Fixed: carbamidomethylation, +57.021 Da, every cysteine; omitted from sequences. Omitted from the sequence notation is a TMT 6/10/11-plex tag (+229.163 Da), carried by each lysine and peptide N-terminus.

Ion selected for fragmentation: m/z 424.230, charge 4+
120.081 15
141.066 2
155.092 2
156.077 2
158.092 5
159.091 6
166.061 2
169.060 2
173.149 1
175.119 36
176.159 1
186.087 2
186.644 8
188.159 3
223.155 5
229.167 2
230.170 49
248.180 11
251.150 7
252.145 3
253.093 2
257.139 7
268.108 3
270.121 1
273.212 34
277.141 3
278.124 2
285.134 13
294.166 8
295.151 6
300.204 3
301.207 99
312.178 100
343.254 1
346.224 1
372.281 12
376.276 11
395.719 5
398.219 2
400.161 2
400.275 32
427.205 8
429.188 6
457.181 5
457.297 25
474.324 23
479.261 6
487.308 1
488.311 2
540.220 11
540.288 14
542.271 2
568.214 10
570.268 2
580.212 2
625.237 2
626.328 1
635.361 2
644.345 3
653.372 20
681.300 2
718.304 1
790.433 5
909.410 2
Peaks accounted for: {"312.18": "y2", "301.21": "b1", "230.17": "whole tag", "175.12": "y1", "273.21": "a1", "400.28": "b2", "457.30": "b3", "653.37": "y5", "120.08": "immonium F", "540.29": "y4", "285.13": "FH internal", "372.28": "a2", "294.17": "y2-18", "427.21": "y3", "251.15": "HL internal", "257.14": "FH-28 internal", "479.26": "HLLD internal", "295.15": "y2-17", "223.16": "HL-28 internal", "395.72": "y6^2+", "790.43": "y6", "457.18": "GDFH internal", "158.09": "y1-17", "186.09": "GQ internal", "400.16": "DFH internal", "398.22": "FHL internal", "635.36": "y5-18", "253.09": "DH internal"}
Candidates, best first:
- AVGQGDFHLLDHR: 0.99
Mods: only the fixed ones
Intensity explained: 79%
Cleavage: one end was not made by the enzyme

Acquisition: The sample originates from Homo sapiens. Experimental condition: material: lung tissue; clinical group: never-smoker lung adenocarcinoma without EGFR or ALK alteration; extract: tryptic peptides, high-pH reversed-phase fraction, global proteome; fraction: 12. The proteins had been digested by trypsin. Instrument: Q Exactive (fragmentation by HCD).